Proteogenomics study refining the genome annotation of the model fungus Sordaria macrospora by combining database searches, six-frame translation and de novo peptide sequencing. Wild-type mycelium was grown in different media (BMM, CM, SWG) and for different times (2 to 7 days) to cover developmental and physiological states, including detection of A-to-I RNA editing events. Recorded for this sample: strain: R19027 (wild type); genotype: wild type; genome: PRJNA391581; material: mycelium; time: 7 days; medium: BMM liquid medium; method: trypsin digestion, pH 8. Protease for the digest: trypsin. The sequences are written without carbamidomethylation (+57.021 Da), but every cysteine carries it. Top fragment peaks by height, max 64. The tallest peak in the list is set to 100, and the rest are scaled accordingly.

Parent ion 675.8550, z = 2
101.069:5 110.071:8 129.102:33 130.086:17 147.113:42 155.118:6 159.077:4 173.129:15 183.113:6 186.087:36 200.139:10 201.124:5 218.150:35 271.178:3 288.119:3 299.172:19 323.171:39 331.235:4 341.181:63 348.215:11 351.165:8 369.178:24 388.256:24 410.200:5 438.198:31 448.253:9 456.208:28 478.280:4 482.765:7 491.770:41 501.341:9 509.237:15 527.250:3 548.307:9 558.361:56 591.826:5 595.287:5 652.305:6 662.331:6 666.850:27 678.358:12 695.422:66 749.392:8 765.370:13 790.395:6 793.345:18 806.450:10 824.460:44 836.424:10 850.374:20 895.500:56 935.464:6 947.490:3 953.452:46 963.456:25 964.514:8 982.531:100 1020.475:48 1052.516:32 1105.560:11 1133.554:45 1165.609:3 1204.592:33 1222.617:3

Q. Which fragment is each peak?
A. 147.113 (y1) | 218.150 (y2) | 331.235 (y3) | 388.256 (y4) | 501.341 (y5) | 558.361 (y6) | 695.422 (y7) | 348.215 (y7^2) | 824.460 (y8) | 895.500 (y9) | 448.253 (y9^2) | 982.531 (y10) | 491.770 (y10^2) | 548.307 (y11^2) | 591.826 (y12^2) | 369.178 (b4) | 456.208 (b5) | 527.250 (b6) | 793.345 (b8) | 850.374 (b9) | 963.456 (b10) | 1020.475 (b11) | 1133.554 (b12) | 1204.592 (b13) | 129.102 (y1-H2O) | 130.086 (y1-NH3) | 200.139 (y2-H2O) | 201.124 (y2-NH3) | 806.450 (y8-H2O) | 964.514 (y10-H2O) | 482.765 (y10-H2O^2) | 1165.609 (y12-NH3) | 351.165 (b4-H2O) | 438.198 (b5-H2O) | 509.237 (b6-H2O) | 341.181 (a4) | 935.464 (a10) | 1105.560 (a12) | 666.850 (parent-H2O^2) | 159.077 (internal SA) | 288.119 (internal SAE) | 110.071 (imm. H)

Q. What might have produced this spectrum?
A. {"(pyro)-QGSISAEHGLGLAK": "99%"}
Probably mixed in: ANIVYQNEMIR (2+), giving 186.087 (b2) | 299.172 (b3) | 662.331 (y5) | 953.452 (y7) | 1052.516 (y8)